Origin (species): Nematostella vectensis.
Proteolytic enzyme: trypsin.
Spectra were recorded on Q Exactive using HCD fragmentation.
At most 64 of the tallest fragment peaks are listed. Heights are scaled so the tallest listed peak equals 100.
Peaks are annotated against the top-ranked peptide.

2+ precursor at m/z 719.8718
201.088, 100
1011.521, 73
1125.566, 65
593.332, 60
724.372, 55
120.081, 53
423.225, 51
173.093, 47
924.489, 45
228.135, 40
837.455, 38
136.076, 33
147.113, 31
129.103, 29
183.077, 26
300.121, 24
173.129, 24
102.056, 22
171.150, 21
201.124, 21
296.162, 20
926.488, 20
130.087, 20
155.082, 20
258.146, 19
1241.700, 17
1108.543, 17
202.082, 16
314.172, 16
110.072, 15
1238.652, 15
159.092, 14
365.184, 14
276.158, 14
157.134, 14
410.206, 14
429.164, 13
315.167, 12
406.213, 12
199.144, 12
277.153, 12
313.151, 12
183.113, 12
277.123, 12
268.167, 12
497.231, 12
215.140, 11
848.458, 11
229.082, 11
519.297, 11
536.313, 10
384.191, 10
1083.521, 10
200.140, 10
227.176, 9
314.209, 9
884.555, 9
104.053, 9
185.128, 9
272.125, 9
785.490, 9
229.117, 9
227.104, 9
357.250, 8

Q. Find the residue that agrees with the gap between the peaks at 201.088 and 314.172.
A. The gap equals 113.084 and corresponds to leucine or isoleucine (L/I), which has a residue mass of 113.084.

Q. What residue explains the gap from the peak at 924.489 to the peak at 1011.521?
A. The residue mass of serine (S) is 87.032, which matches the gap of 87.032.

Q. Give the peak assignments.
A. {"a1": 102.056, "imm. M": 104.053, "imm. F": 120.081, "y1-H2O": 129.103, "y1-NH3": 130.087, "y1": 147.113, "AL-CO internal": 157.134, "a2": 173.093, "SL-CO internal": 173.129, "b2-H2O": 183.077, "SL-H2O internal": 183.113, "AL internal": 185.128, "LN-CO internal": 200.140, "b2": 201.088, "SL internal": 201.124, "NS internal": 202.082, "LN internal": 228.135, "y2-H2O": 258.146, "y2": 276.158, "b3-H2O": 296.162, "b3": 314.172, "LNS internal": 315.167, "b4-H2O": 410.206, "y3": 423.225, "y4": 536.313, "y5": 593.332, "y6": 724.372, "y7": 837.455, "y8": 924.489, "y9": 1011.521, "y10-NH3": 1108.543, "y10": 1125.566, "y11": 1238.652}

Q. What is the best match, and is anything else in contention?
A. EALNSSLMGIFEK (high, 99%)

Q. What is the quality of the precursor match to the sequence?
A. Referenced to the computed m/z of 719.8660, the error is +8.1 ppm.

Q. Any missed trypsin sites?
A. Zero.